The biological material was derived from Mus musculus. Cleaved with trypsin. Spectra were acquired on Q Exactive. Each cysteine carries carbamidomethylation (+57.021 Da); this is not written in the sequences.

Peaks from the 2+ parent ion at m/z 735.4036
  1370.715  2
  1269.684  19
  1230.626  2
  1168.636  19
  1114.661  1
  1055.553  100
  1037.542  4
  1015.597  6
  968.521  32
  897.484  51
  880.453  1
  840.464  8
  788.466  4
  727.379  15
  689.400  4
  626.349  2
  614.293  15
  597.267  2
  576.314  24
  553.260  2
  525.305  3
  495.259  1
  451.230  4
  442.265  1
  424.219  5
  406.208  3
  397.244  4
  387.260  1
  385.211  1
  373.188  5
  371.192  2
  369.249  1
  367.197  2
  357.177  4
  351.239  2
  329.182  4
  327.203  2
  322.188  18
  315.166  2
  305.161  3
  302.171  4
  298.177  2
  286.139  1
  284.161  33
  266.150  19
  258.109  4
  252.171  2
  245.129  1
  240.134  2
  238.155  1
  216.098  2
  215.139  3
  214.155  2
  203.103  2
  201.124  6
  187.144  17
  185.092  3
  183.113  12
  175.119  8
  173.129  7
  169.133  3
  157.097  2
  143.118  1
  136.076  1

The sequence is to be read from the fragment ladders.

The neutral mass calculated from the precursor m/z 735.4036 and charge 2+ is 1468.793 Da.

Reading from the C-terminal end, the y series starts at water plus a proton (19.018):
y1 175.119: +156.101 = R
y2 322.188: +147.069 = F
y3 451.230: +129.042 = E
y4 614.293: +163.063 = Y
y5 727.379: +113.086 = L/I
y6 840.464: +113.085 = L/I
y7 897.484: +57.020 = G
y8 968.521: +71.037 = A
y9 1055.553: +87.032 = S
y10 1168.636: +113.083 = L/I
y11 1269.684: +101.048 = T
From the final y ion to the whole peptide (MH+): 200.12 = a gap, perhaps L/I + S, or T + V

The b ions, taken from the N-terminus, build up from a proton (1.007):
b2 201.124: +200.117 = a gap, perhaps L/I + S, or T + V
b3 302.171: +101.047 = T

Sequence with mass gaps: [200.117]TLSAGLLYEFR. I and L are not distinguished.

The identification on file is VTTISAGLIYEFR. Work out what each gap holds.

200.117: VT, 200.116 by calculation
The whole peptide comes to 1468.793 Da, against 1468.793 measured.

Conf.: very high, 99%
Labelled peaks:
y1	175.119
y2	322.188
y3	451.230
y4	614.293
y5	727.379
y6	840.464
y7	897.484
y8	968.521
y9	1055.553
y10	1168.636
y11	1269.684
b2	201.124
b3	302.171
y2-NH3	305.161
y4-NH3	597.267
y7-NH3	880.453
y9-H2O	1037.542
y10-NH3++	576.314
b2-H2O	183.113
b3-H2O	284.161
b4-H2O	397.244
a2	173.129
int. TT-H2O	185.092
int. TI-CO	187.144
int. TT	203.103
int. TI	215.139
int. SAG	216.098
int. ISAG	329.182
imm. Y	136.076